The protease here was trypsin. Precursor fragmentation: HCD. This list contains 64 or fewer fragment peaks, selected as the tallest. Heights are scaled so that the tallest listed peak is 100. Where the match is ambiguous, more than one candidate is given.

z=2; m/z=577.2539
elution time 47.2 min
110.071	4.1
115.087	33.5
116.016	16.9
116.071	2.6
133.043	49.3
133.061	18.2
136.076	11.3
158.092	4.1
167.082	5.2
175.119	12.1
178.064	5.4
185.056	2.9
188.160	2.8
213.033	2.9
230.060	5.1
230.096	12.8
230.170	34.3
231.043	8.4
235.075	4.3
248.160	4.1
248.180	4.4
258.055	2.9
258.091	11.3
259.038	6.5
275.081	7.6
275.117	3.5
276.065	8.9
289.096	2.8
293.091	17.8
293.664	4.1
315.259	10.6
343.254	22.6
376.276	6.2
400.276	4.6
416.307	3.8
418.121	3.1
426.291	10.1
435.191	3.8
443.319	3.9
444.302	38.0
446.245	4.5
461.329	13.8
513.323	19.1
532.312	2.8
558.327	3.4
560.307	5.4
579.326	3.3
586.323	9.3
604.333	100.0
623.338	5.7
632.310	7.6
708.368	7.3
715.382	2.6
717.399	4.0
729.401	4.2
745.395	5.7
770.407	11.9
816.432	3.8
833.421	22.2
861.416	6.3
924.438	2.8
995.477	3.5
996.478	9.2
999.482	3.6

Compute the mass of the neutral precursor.
By the relation M = (m/z − 1.00728) × 2, M is 1152.493 Da.

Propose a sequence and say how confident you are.
[TMT6plex]-LTC[Carbamidomethyl]PC[Carbamidomethyl]C[Carbamidomethyl]N [95%]

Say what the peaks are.
m/z 133.06: y1 +N
m/z 293.09: y2 +C[Carbamidomethyl]
m/z 343.25: b1 +[TMT6plex]-L
m/z 444.30: b2 +T
m/z 604.33: b3 +C[Carbamidomethyl]
m/z 861.42: b5 +PC[Carbamidomethyl]
m/z 275.08: y2-H2O
m/z 276.07: y2-NH3
m/z 426.29: b2-H2O
m/z 586.32: b3-H2O
m/z 315.26: a1
m/z 416.31: a2
m/z 833.42: a5
m/z 418.12: internal-C[Carbamidomethyl]PC[Carbamidomethyl]
m/z 133.04: C(cam) immonium
m/z 230.17: whole tag